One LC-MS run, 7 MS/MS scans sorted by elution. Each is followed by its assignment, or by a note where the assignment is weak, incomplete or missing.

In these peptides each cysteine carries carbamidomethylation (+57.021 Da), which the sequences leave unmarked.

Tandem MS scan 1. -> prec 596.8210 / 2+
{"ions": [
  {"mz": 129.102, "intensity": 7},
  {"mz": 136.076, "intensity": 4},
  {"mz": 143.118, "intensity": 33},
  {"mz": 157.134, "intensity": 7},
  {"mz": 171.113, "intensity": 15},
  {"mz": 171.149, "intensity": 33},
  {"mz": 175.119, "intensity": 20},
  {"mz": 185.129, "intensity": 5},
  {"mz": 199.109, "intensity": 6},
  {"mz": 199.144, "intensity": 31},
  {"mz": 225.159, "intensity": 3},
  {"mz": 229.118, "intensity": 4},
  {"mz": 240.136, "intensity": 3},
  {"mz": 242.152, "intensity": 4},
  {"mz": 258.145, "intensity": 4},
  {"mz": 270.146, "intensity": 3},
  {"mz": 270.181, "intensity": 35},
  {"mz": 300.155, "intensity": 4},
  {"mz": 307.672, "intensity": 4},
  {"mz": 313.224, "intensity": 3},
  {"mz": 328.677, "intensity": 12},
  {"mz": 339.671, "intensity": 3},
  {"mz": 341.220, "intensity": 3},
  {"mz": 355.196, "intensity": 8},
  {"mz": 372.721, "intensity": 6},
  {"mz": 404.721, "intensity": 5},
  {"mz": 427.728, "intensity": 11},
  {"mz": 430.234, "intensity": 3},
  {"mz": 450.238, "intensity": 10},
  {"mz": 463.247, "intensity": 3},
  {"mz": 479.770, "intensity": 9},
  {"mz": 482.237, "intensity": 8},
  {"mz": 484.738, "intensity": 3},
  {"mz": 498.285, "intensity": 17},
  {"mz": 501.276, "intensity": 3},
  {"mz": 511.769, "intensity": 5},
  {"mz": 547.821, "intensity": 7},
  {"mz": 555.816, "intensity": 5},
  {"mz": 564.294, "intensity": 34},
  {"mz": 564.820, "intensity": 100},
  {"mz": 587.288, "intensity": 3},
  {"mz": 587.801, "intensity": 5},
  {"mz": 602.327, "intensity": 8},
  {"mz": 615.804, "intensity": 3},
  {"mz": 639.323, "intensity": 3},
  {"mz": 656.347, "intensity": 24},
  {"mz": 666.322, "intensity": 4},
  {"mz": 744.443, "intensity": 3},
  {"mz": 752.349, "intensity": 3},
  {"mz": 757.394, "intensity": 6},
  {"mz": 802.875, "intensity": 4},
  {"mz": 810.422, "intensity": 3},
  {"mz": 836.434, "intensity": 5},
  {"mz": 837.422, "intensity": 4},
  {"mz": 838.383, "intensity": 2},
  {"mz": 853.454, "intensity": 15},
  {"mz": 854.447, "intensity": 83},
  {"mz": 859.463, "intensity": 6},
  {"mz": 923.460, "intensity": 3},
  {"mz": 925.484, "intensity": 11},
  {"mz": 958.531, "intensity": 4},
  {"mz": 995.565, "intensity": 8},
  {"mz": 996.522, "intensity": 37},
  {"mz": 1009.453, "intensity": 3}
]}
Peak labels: 175.119 = y1; 666.322 = y6; 404.721 = y7²⁺; 923.460 = y8; 511.769 = y9²⁺; 171.113 = b2; 270.181 = b3; 501.276 = y5-CH4SO; 602.327 = y6-CH4SO; 372.721 = y7-CH4SO²⁺; 859.463 = y8-CH4SO; 958.531 = y9-CH4SO; 479.770 = y9-CH4SO²⁺; 143.118 = a2; 564.820 = prec-CH4SO²⁺; 240.136 = internal TGV-H2O; 258.145 = internal TGV
Ranked matches:
- GIVDK(me)TGVSM(ox)R: toss-up

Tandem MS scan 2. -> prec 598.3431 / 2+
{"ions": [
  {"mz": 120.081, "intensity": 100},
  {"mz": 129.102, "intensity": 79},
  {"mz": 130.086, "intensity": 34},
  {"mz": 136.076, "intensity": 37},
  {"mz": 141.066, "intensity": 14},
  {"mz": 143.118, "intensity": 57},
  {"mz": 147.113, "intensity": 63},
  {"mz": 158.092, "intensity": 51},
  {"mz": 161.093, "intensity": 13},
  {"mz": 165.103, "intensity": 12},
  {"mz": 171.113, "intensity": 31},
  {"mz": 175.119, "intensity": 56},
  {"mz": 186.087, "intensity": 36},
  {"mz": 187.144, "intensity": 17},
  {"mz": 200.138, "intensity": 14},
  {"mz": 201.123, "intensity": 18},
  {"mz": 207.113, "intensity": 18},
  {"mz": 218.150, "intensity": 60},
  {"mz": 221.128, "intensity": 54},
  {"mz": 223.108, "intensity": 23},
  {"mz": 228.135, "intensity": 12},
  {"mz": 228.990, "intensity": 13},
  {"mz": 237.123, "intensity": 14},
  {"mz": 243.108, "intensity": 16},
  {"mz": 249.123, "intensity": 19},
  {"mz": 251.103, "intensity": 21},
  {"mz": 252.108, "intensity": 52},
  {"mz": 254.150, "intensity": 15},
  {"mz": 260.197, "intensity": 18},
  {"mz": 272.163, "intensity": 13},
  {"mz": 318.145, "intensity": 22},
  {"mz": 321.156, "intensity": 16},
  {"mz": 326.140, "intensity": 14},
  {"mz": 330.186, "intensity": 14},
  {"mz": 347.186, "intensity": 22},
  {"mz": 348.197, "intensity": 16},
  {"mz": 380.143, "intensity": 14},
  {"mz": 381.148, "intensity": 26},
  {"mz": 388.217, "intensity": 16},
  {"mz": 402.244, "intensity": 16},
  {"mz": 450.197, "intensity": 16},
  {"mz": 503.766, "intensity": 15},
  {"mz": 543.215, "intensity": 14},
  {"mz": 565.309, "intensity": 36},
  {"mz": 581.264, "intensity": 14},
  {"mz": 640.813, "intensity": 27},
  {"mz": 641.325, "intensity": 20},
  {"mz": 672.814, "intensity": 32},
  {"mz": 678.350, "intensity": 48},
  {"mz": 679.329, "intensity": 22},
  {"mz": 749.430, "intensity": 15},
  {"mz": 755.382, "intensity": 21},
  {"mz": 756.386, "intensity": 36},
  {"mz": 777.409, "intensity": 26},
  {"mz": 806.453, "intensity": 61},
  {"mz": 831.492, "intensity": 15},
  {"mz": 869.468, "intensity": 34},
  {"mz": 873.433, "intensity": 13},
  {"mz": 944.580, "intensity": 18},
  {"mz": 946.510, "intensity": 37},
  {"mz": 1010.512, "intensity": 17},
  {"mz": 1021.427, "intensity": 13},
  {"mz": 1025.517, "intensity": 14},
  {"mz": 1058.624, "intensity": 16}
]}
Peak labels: 147.113 = y1; 218.150 = y2; 831.492 = y9; 944.580 = y10; 1058.624 = y11; 252.108 = b2; 129.102 = y1-H2O; 130.086 = y1-NH3; 200.138 = y2-H2O; 201.123 = y2-NH3; 272.163 = y6-NH3²⁺; 347.186 = b3-H2O
Ranked matches:
- HNLAVTAASLAK: very likely
Matched intensity: 23% | Cleavages seen: 5 of 11 | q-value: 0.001 | Peptide ends: one end was not made by the enzyme | Stretches of unproven order: A4-L10

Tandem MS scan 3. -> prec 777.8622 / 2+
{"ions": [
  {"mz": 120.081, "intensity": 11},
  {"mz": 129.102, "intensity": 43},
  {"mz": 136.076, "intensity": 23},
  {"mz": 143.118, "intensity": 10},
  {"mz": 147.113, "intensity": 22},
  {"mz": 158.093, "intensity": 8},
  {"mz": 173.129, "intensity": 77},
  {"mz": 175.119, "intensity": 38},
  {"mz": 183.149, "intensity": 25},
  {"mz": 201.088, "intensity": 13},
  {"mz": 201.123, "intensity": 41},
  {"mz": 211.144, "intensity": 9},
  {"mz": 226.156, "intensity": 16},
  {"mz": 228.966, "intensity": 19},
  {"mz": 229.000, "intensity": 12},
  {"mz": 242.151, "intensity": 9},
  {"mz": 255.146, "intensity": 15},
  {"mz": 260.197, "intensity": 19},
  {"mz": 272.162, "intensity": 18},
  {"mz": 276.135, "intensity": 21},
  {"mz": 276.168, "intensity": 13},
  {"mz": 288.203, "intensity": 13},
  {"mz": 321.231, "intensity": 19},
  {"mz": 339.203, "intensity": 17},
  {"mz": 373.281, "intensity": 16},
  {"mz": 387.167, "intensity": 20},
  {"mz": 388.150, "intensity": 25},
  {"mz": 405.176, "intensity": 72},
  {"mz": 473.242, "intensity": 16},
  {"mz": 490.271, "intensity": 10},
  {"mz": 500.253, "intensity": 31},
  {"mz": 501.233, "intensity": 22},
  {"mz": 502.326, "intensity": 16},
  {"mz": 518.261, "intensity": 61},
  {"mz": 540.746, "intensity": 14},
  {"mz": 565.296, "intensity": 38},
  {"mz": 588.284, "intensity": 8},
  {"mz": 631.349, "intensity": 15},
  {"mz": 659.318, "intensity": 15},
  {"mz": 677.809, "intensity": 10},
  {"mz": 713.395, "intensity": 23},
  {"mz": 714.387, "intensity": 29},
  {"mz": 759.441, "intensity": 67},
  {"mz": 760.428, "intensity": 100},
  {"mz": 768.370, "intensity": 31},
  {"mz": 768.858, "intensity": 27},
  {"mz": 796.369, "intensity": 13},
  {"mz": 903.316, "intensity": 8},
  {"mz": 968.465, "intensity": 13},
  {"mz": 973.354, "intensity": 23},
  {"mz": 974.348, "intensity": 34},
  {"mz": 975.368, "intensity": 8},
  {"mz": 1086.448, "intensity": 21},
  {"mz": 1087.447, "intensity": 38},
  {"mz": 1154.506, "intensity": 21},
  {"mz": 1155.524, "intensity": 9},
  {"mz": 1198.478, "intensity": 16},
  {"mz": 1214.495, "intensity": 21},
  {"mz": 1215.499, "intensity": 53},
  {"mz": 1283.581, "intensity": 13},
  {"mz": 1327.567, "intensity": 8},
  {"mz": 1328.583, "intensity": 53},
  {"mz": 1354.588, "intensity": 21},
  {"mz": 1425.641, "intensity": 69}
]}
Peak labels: 588.284 = y5; 659.318 = y6; 796.369 = y7; 968.465 = y9; 1154.506 = y11; 1283.581 = y12; 1354.588 = y13; 677.809 = y13²⁺; 201.123 = b2; 272.162 = b3; 173.129 = a2; 768.858 = prec-H2O²⁺; 120.081 = Imm-F
Ranked matches:
- SIAEGETAHAFGHLD: likely

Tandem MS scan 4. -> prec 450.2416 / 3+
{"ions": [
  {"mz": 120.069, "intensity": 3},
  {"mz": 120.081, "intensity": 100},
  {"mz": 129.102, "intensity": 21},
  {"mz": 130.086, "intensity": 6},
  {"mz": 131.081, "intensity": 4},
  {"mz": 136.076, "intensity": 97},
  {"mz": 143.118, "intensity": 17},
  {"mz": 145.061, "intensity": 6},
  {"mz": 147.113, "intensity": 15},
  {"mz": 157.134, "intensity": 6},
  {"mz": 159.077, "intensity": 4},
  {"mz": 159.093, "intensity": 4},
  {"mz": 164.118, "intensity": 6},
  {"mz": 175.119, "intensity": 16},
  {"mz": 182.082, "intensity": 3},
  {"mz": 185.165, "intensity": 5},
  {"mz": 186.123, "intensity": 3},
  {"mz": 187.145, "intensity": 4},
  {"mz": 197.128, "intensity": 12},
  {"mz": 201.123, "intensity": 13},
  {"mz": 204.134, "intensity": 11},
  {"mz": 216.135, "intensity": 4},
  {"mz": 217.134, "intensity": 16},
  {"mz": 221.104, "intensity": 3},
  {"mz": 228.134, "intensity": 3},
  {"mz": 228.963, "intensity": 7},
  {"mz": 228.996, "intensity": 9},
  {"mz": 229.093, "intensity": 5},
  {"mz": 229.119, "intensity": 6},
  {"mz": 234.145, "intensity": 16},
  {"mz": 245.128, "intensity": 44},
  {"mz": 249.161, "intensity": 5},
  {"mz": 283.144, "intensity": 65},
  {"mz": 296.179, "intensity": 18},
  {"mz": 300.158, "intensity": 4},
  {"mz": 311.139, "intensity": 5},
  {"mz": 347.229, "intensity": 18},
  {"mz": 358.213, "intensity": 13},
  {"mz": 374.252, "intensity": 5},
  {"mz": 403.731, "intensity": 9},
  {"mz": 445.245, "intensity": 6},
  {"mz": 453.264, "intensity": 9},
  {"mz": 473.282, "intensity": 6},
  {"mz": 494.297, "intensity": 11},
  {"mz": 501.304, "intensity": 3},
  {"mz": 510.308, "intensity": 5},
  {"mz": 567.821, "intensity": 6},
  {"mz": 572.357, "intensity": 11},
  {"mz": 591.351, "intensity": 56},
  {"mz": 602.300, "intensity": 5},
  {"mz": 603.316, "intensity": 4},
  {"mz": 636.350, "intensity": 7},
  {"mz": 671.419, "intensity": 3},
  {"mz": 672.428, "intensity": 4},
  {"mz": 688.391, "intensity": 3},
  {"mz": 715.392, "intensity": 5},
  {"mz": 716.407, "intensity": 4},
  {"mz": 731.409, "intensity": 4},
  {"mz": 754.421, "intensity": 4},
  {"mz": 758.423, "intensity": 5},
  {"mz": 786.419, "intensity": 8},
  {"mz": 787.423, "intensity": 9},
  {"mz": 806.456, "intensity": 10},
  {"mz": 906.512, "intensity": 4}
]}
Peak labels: 175.119 = y1; 374.252 = y3; 636.350 = y5; 806.456 = y7; 403.731 = y7²⁺; 453.264 = y8²⁺; 145.061 = b2; 300.158 = internal ADL; 120.081 = Imm-F
Ranked matches:
- GSADLVGIFDK(me)GR: long shot

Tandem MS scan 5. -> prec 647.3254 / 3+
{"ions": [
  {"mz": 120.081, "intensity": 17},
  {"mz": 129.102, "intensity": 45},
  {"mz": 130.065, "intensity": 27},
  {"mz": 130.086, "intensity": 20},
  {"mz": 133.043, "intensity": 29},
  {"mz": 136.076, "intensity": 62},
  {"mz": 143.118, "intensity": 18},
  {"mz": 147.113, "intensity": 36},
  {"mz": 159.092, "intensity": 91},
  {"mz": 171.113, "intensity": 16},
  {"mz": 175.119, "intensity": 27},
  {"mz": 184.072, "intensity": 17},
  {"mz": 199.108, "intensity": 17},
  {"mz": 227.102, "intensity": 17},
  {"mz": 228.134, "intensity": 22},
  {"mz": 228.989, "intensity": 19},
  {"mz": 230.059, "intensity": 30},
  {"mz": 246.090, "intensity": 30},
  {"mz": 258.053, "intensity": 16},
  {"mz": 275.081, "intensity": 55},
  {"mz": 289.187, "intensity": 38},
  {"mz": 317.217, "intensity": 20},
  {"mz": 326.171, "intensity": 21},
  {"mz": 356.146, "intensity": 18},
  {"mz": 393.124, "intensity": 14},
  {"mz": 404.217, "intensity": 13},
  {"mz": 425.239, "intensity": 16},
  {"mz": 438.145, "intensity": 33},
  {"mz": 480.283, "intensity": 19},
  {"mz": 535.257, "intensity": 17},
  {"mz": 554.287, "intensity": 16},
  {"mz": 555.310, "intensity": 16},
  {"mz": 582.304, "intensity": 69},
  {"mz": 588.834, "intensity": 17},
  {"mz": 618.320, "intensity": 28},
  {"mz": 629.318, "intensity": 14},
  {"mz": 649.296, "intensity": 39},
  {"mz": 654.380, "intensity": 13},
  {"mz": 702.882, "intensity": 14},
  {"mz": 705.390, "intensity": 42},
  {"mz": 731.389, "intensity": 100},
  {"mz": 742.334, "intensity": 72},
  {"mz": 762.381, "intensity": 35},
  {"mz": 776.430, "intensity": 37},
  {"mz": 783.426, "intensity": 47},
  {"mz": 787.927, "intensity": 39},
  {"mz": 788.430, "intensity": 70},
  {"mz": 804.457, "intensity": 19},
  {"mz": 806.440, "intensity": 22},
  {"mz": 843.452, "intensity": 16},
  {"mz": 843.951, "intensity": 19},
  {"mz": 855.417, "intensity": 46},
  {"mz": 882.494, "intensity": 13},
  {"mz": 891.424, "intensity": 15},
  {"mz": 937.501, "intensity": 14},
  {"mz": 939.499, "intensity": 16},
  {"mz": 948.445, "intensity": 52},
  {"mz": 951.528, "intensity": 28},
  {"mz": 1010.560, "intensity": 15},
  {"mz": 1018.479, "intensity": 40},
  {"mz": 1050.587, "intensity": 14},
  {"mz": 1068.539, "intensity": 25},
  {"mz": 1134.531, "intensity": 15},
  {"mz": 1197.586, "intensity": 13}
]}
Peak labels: none
Ranked matches: no peptide assigned

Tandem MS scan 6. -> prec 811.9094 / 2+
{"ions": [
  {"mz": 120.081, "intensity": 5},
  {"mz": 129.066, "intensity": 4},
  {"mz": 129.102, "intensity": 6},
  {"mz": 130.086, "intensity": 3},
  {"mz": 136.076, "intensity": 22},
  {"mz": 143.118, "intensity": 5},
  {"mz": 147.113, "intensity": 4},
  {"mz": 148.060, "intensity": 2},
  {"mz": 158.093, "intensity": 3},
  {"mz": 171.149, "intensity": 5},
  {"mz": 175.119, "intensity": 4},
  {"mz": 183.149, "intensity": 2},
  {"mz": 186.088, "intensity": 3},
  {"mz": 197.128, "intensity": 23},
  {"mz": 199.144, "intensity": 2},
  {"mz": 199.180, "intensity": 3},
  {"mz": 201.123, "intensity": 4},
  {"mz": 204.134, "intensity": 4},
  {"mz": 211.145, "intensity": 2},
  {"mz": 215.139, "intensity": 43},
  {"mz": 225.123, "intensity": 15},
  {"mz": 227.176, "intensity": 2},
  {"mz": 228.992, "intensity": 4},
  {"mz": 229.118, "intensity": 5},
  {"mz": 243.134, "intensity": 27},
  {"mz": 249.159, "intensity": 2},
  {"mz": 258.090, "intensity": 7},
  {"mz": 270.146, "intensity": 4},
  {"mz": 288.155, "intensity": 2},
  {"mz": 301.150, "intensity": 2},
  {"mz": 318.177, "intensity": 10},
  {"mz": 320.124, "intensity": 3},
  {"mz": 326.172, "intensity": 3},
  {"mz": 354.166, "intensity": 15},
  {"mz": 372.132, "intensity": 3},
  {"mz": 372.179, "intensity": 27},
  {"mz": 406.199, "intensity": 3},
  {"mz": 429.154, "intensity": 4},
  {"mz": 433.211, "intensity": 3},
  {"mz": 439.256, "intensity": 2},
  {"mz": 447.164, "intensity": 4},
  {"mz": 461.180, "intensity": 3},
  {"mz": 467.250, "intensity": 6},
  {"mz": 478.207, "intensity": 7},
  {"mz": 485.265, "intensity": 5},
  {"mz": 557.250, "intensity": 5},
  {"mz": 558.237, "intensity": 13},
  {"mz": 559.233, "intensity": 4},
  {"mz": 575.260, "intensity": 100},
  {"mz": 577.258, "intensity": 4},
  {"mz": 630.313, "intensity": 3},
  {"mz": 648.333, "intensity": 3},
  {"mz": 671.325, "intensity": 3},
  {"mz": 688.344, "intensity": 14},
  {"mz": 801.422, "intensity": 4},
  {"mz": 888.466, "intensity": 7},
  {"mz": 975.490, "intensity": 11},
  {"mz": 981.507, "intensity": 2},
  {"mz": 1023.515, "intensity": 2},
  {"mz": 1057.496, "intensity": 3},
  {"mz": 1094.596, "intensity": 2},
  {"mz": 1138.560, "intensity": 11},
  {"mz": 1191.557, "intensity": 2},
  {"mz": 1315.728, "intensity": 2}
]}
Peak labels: none
Ranked matches: unassigned

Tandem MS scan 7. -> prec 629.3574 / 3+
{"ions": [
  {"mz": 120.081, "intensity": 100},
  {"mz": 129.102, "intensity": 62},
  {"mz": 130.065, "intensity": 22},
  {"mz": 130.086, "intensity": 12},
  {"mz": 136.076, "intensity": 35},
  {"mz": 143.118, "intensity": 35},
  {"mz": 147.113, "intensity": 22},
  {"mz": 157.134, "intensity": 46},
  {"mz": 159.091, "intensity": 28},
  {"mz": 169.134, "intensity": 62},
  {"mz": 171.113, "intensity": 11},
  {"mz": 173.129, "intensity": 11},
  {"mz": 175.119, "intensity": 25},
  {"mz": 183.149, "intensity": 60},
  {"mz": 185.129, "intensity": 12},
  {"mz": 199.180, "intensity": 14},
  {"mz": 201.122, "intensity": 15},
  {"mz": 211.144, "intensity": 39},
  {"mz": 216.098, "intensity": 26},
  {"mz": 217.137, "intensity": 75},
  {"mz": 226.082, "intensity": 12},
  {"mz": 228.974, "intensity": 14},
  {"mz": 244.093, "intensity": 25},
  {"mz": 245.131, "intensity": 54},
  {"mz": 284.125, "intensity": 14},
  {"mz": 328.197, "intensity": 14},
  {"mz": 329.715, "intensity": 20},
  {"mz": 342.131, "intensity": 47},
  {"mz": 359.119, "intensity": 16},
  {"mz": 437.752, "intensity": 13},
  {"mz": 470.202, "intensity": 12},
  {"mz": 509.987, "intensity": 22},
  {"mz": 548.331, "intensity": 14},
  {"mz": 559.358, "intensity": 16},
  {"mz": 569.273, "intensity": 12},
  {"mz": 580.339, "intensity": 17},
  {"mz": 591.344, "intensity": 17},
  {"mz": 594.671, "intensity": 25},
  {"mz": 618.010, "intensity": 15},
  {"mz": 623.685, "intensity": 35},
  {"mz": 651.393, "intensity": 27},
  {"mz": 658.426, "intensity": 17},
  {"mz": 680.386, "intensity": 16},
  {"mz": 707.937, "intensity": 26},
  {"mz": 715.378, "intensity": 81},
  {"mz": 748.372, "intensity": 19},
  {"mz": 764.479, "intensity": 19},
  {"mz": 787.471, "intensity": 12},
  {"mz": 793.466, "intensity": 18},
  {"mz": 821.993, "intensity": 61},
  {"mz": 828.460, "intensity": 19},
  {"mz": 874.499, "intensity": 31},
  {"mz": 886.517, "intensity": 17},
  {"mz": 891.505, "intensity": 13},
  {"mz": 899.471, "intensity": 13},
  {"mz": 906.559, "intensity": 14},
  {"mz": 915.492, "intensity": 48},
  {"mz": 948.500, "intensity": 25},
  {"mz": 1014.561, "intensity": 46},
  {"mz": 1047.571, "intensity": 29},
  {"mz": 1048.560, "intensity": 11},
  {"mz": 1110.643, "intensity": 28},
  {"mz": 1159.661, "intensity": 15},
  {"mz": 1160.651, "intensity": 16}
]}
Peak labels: 175.119 = y1; 559.358 = y4; 658.426 = y5; 329.715 = y5²⁺; 787.471 = y6; 874.499 = y7; 437.752 = y7²⁺; 1159.661 = y10; 580.339 = y10²⁺; 651.393 = y11²⁺; 707.937 = y12²⁺; 764.479 = y13²⁺; 509.987 = y13³⁺; 821.993 = y14²⁺; 548.331 = y14³⁺; 886.517 = y15²⁺; 591.344 = y15³⁺; 244.093 = b2; 359.119 = b3; 828.460 = b7; 899.471 = b8; 226.082 = b2-H2O; 216.098 = a2; 623.685 = prec-NH3³⁺
Ranked matches:
- NEDLLK(me)TALSEVEK(me)LR: likely
- NEDLLK(me)TALSEVE(me)KLR: long shot
Localization is not certain.

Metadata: Sample conditions: organism: Metallosphaera javensis; material: whole cells; treatment: none (host monoculture). Protein cleavage by trypsin. Instrument: Orbitrap Exploris 480, HCD.